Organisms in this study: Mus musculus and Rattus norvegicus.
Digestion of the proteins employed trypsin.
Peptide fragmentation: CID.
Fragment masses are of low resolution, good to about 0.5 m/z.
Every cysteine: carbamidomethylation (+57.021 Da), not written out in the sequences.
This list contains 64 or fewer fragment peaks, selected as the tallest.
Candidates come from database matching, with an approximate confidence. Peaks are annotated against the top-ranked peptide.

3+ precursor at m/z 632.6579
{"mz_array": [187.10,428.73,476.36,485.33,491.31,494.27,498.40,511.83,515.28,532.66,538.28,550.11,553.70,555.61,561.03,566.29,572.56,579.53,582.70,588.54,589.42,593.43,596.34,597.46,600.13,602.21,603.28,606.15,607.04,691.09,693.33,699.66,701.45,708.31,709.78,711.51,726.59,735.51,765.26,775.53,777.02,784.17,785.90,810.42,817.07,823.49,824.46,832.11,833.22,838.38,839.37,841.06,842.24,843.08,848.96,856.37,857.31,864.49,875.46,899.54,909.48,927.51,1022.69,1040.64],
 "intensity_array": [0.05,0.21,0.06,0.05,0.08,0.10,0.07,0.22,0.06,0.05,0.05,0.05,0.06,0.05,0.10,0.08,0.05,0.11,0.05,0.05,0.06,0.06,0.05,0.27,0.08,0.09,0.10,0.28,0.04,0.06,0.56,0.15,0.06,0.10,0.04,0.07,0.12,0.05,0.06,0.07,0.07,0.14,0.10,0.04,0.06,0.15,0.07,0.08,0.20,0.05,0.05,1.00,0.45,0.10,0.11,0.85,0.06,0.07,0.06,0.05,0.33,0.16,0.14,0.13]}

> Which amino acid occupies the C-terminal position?
That is lysine (K).

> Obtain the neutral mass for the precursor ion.
Subtract 1.00728 from the m/z and multiply the result by 3: 1894.952 Da.

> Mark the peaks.
y7^2+ = 428.73, y8^2+ = 485.33, y4 = 491.31, b5 = 498.40, b11-H2O^2+ = 511.83, b6 = 597.46, b12^2+ = 602.21, y5 = 606.15, y5 iso1 = 607.04, y6 = 693.33, y13^2+ = 699.66, b8 = 711.51, y14-H2O^2+ = 726.59, y14^2+ = 735.51, y15^2+ = 785.90, b16^2+ = 832.11, y7-H2O = 838.38, y7 = 856.37, y7 iso1 = 857.31, b17^2+ = 875.46, b10-H2O = 909.48, b10 = 927.51, b11-H2O = 1022.69, b11 = 1040.64

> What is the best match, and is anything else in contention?
IVLTAVGGESIYSDEQSK - secure

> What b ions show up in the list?
b5, b6, b8, b10, b11, b12, b16 and b17.